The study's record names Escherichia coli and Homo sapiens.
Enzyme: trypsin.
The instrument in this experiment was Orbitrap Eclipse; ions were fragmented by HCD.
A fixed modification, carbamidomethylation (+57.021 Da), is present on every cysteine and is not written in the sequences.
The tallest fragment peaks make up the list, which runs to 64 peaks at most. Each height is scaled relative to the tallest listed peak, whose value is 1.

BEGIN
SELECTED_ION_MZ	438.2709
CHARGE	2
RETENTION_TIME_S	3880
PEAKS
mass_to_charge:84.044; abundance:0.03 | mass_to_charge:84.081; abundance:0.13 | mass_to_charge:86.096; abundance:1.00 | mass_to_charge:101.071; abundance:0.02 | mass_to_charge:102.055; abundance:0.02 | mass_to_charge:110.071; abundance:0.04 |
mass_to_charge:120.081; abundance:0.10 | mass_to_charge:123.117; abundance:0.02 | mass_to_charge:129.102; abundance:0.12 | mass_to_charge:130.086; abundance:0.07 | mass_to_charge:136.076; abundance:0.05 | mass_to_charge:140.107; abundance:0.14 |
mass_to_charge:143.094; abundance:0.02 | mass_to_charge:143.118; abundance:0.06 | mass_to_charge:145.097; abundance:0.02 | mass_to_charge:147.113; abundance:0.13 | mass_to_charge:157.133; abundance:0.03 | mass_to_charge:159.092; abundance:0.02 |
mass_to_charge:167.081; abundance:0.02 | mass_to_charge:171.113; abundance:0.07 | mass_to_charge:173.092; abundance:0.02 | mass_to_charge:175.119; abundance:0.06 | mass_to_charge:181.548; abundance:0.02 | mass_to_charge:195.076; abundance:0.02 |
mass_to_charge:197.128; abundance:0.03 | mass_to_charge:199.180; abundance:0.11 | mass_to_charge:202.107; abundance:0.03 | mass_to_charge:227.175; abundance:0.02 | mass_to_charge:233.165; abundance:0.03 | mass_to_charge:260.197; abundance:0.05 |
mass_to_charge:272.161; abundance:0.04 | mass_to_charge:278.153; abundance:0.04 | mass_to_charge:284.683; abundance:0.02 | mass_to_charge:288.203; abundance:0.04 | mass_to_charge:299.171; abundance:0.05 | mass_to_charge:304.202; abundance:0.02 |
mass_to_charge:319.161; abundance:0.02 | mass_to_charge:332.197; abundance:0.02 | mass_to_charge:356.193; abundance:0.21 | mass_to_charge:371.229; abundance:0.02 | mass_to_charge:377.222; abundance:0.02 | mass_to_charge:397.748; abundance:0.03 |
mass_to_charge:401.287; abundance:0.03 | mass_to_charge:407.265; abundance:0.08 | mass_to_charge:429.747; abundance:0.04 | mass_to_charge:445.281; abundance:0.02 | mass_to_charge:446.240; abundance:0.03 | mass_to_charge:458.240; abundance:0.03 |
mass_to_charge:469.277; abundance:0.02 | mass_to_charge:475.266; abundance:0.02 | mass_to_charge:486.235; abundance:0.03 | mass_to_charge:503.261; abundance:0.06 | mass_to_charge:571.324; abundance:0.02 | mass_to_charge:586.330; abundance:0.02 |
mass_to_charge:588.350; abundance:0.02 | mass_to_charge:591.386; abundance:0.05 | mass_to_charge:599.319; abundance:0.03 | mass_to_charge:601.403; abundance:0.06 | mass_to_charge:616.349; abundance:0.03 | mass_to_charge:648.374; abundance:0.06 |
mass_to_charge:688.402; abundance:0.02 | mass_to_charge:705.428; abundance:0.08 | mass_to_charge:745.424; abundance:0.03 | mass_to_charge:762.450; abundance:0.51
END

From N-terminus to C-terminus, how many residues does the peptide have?
Number of residues: 7.

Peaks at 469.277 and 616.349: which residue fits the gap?
The distance between the peaks is 147.072, which fits the residue mass of phenylalanine (F), 147.068.

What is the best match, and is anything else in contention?
IGNK[Propionyl]FLK
Confidence: 0.90
Close rivals: none

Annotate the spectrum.
84.08 [imm K-NH3]; 86.10 [imm L/I]; 120.08 [imm F]; 129.10 [y1-H2O]; 130.09 [y1-NH3]; 143.12 [a2]; 147.11 [y1]; 171.11 [b2]; 260.20 [y2]; 299.17 [int. NK[Propionyl]]; 304.20 [int. K[Propionyl]F-CO]; 332.20 [int. K[Propionyl]F]; 356.19 [int. GNK[Propionyl]]; 407.27 [y3]; 445.28 [int. K[Propionyl]FL]; 446.24 [int. NK[Propionyl]F]; 469.28 [b4]; 503.26 [int. GNK[Propionyl]F]; 588.35 [a5]; 591.39 [y4]; 599.32 [b5-NH3]; 616.35 [b5]; 688.40 [y5-NH3]; 705.43 [y5]; 745.42 [y6-NH3]; 762.45 [y6]

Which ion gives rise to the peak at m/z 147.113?
Peak at m/z 147.113, assigned y1: the last residue (K), charge 1+.

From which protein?
UDP-glucose 6-dehydrogenase (UGDH, O60701, Homo sapiens), residues 261 to 267.

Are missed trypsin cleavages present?
No, none.

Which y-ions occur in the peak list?
y1, y2, y3, y4, y5 and y6.